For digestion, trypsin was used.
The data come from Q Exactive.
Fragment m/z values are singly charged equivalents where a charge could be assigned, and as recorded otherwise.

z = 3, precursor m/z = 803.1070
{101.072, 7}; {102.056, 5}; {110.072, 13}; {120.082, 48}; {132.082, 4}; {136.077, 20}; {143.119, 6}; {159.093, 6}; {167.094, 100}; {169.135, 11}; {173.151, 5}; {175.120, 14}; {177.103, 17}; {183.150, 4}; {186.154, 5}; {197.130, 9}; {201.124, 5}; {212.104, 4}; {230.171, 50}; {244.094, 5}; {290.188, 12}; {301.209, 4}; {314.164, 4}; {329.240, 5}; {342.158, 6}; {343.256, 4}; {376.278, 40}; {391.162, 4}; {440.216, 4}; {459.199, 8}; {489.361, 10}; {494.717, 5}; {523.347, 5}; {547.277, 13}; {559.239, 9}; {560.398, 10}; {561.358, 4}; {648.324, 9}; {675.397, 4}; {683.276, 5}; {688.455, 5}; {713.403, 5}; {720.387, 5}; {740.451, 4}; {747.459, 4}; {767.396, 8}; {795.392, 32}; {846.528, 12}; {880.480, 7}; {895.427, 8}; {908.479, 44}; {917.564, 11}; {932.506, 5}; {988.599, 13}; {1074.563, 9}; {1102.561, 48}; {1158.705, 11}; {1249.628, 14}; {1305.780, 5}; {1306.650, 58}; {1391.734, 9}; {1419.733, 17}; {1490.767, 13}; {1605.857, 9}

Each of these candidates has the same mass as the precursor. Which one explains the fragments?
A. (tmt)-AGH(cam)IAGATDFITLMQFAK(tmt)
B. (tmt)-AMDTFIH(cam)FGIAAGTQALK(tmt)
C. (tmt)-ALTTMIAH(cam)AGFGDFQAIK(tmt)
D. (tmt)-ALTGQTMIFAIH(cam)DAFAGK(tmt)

(tmt)-AMDTFIH(cam)FGIAAGTQALK(tmt) (B). Matched b and y ions by option: 2 for A, 19 for B, 5 for C and 3 for D.

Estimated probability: 0.90
Fragment matches:
101.072 imm. Q
110.072 imm. H
120.082 imm. F
230.171 cleaved tag
301.209 b1
314.164 int(H(cam)F-CO)
342.158 int(H(cam)F)
376.278 y1
489.361 y2
547.277 b3
560.398 y3
648.324 b4
688.455 y4
767.396 a5
795.392 b5
846.528 y6
880.480 a6
908.479 b6
917.564 y7
988.599 y8
1074.563 a7
1102.561 b7
1158.705 y10
1249.628 b8
1305.780 y11
1306.650 b9
1391.734 a10
1419.733 b10
1490.767 b11